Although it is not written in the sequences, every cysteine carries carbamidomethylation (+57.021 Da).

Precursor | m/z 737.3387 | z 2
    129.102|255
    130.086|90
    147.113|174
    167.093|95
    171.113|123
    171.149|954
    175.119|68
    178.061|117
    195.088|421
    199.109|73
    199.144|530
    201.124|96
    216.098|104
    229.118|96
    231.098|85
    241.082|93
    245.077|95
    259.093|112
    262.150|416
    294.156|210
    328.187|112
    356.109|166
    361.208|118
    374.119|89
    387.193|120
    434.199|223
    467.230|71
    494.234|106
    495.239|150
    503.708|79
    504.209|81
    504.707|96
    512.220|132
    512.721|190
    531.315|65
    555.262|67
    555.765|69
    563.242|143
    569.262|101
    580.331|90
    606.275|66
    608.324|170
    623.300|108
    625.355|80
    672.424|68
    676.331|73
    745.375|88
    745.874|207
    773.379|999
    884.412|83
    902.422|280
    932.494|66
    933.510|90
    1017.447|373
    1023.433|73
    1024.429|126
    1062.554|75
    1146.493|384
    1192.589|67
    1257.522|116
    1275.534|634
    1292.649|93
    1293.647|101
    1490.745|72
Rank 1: VVEEDEPLEGDSR (firm, 99%)
PTMs: none
Molecular formula: C60H96N16O27
Calculated monoisotopic mass: 1472.6631 Da
Precursor error: -0.2 ppm
Share of listed intensity explained: 58%
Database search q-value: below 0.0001
Protein's organism: Dicentrarchus labrax
Precursor neutral mass: 1472.663 Da
Stretches of unproven order: G10-D11
Fragment matches: a2 171.149, y1 175.119, b2 199.144, internal VE-CO 201.124, internal VE 229.118, internal EE-CO 231.098, internal EE-H2O 241.082, internal ED 245.077, internal EE 259.093, y2 262.150, b3 328.187, internal EED-H2O 356.109, internal EED 374.119, y7++ 387.193, y4 434.199, y5 563.242, y6 676.331, y7 773.379, y8-H2O 884.412, y8 902.422, y9 1017.447, y10 1146.493, y11-H2O 1257.522, y11 1275.534

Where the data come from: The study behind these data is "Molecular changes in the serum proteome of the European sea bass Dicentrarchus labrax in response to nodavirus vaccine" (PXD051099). Sampled organism(s): Dicentrarchus labrax. The sample: material: blood serum. Protease used: trypsin. MS instrument: Orbitrap Exploris 480.